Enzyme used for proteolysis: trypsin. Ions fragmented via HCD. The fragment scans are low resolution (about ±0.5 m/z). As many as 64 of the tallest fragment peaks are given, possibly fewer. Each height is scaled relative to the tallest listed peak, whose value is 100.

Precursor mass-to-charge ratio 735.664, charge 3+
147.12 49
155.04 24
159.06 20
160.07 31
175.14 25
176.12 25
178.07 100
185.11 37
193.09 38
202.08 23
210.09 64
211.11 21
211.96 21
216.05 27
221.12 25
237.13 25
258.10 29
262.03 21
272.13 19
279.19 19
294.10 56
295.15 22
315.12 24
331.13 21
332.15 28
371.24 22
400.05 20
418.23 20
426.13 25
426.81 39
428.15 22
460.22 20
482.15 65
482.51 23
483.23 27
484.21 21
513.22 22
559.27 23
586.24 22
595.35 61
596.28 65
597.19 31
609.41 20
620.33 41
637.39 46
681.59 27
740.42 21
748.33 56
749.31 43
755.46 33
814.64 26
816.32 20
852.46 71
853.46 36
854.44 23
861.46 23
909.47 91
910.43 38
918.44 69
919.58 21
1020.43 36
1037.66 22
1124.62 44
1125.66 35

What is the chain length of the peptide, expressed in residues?
Residues: 19.

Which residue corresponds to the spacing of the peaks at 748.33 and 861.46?
That is a gap of 113.13, so it matches leucine or isoleucine (L/I) (residue mass 113.08).

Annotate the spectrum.
147.12 y1 +K | 294.10 y2 +F | 482.15 y4 +GM | 595.35 y5 +L | 755.46 y6 +C(cam) | 852.46 y7 +P | 426.81 y7^2 | 909.47 y8 +G | 1037.66 y9 +Q | 1124.62 y10 +S | 258.10 b2 +KE | 460.22 b4 +DS | 620.33 b5 +C(cam) | 748.33 b6 +Q | 861.46 b7 +L | 918.44 b8 +G | 853.46 y7 13C | 910.43 y8 13C | 919.58 b8 13C | 1125.66 y10 13C

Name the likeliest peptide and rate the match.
{"KEDSC(cam)QLGYSQGPC(cam)LGMFK": "almost certain, 99%"}